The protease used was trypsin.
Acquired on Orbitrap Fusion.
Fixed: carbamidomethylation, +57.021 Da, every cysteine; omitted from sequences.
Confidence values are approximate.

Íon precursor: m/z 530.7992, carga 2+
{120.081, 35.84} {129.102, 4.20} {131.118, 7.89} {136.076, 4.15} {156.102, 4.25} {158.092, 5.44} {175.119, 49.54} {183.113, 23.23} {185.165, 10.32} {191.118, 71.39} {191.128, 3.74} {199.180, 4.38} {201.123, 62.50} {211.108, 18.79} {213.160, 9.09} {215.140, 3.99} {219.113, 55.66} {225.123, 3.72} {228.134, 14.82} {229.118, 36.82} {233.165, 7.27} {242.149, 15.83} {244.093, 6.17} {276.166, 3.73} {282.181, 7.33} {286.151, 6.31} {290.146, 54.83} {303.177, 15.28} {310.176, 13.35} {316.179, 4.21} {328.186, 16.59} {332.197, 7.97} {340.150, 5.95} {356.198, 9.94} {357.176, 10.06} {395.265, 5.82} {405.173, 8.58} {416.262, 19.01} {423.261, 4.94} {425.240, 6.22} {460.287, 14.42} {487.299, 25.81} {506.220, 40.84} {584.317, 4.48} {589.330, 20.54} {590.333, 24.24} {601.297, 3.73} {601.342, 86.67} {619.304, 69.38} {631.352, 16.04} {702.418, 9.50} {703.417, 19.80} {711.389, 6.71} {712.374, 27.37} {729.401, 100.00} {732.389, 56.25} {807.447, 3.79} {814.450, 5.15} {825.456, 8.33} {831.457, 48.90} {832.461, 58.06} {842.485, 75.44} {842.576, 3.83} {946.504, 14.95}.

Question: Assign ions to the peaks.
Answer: 175.119 y1; 303.177 y2; 416.262 y3; 487.299 y4; 601.342 y5; 729.401 y6; 842.485 y7; 219.113 b2; 332.197 b3; 158.092 y1-17; 286.151 y2-17; 584.317 y5-17; 712.374 y6-17; 825.456 y7-17; 191.118 a2; 242.149 int. LQ; 120.081 immonium F

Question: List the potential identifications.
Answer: AFLQNALQR (0.99)